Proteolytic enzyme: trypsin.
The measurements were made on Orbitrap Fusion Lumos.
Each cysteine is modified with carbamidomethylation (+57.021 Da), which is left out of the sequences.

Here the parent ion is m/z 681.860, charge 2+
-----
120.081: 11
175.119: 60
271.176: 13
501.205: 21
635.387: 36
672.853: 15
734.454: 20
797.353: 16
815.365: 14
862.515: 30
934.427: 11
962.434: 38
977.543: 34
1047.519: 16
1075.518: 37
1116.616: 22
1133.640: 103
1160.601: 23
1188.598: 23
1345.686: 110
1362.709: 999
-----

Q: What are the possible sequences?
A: NDRDQVSFLIR
Estimated probability: 0.99

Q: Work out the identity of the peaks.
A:
y(1): 175.119
y(5): 635.387
y(6): 734.454
y(7): 862.515
y(8): 977.543
y(9): 1133.640
b(4): 501.205
b(7): 815.365
b(8): 962.434
b(9): 1075.518
b(10): 1188.598
y(2)-NH3: 271.176
y(9)-NH3: 1116.616
b(7)-H2O: 797.353
a(9): 1047.519
a(10): 1160.601
p-H2O(2+): 672.853
p: 1362.709
imm. F: 120.081

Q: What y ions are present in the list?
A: y1, y5, y6, y7, y8 and y9.

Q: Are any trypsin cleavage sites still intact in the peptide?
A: Yes, 1: after R3.

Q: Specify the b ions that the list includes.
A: b4, b7, b8, b9 and b10.